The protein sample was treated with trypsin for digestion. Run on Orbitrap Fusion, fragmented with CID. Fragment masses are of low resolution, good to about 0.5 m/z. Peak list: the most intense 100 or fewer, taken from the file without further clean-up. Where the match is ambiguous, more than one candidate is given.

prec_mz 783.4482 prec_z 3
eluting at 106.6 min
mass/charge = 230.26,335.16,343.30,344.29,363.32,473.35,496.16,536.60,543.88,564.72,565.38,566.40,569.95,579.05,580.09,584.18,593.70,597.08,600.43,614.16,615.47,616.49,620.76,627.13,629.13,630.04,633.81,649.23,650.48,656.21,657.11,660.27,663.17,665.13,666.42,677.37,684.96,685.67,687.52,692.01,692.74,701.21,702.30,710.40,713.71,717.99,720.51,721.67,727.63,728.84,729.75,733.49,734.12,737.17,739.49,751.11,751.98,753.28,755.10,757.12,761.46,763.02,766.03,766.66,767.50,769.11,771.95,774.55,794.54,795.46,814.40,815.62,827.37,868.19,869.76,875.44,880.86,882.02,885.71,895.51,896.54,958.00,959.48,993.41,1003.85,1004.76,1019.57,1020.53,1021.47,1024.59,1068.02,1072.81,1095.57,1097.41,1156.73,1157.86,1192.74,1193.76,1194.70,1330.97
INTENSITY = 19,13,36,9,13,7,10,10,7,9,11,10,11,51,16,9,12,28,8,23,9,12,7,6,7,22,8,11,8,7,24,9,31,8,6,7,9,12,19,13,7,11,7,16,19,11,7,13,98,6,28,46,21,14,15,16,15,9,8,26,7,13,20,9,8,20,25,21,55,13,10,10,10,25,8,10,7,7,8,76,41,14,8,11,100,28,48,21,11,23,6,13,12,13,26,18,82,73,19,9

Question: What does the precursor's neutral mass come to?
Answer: The neutral mass is 2347.323 Da, from (m/z − 1.00728) × 3.

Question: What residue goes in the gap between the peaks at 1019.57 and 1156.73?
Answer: Between the peaks lies a gap of 137.16, matching histidine (H), for which the residue mass is 137.06.

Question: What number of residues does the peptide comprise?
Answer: Residues: 22.

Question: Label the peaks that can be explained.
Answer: 895.51 (y9) | 1024.59 (y10 +E) | 1095.57 (y11 +A) | 1192.74 (y12 +P) | 597.08 (y12^2) | 701.21 (y14^2 +AH) | 729.75 (y15^2 +G) | 1003.85 (y21^2) | 343.30 (b1 +(+229.16)-L) | 794.54 (b6) | 1019.57 (b9 +PGA) | 1156.73 (b10 +H) | 579.05 (b10^2) | 663.17 (b12^2 +PA) | 727.63 (b13^2 +E) | 868.19 (b16^2 +PLA) | 720.51 (y15-H2O^2) | 795.46 (b6+i) | 896.54 (y9+i) | 1020.53 (b9+i) | 1157.86 (b10+i) | 1193.76 (y12+i)

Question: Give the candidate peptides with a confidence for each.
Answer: (+229.16)-LPGSPIPGAHPAEPLAPLTAGR (very high)

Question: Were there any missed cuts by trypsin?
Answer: Count: 0.

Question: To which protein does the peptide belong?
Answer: Tubulin-tyrosine ligase family protein (PAPYR_2372, A0ABQ8UQ97), residues 360 to 381.

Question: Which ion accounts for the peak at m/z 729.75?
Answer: That peak, m/z 729.75, is y15^2: the last 15 residues (GAHPAEPLAPLTAGR), charge 2+.